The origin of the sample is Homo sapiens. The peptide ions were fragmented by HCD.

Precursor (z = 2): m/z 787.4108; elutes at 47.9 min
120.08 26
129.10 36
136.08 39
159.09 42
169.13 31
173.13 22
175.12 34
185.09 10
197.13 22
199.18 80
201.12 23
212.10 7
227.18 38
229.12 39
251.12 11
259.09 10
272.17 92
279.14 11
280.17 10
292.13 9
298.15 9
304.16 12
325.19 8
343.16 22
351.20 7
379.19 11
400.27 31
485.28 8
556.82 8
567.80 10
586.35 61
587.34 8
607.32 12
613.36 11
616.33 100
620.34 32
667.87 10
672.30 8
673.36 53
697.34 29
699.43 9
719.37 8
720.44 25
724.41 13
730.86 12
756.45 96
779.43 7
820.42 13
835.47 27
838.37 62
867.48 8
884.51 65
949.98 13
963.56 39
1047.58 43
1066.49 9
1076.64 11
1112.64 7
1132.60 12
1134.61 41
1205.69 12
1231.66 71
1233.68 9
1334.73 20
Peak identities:
175.12  y(1) +R
272.17  y(2) +P
400.27  y(3) +K
586.35  y(4) +W
699.43  y(5) +I
756.45  y(6) +G
884.51  y(7) +Q
1047.58  y(8) +Y
1134.61  y(9) +S
567.80  y(9)++
1231.66  y(10) +P
616.33  y(10)++
673.36  y(11)++ +N
730.86  y(12)++ +D
229.12  b(2) +ID
343.16  b(3) +N
867.48  y(7)-NH3
607.32  y(10)-H2O++
672.30  b(6)-H2O
201.12  a(2)
185.09  PS internal
212.10  NP internal
292.13  YQ internal
136.08  immonium Y
159.09  immonium W
Top hit: IDNPSYQGIWKPR, 99%
Modifications: none
Molecular formula: C72H108N20O20
Precursor mass error: +1.4 ppm
Share of listed intensity explained: 56%
Protein: Calnexin (CANX, P27824)
Position in protein: 388-400
Protein's organism: Homo sapiens
Neutral mass: 1572.807 Da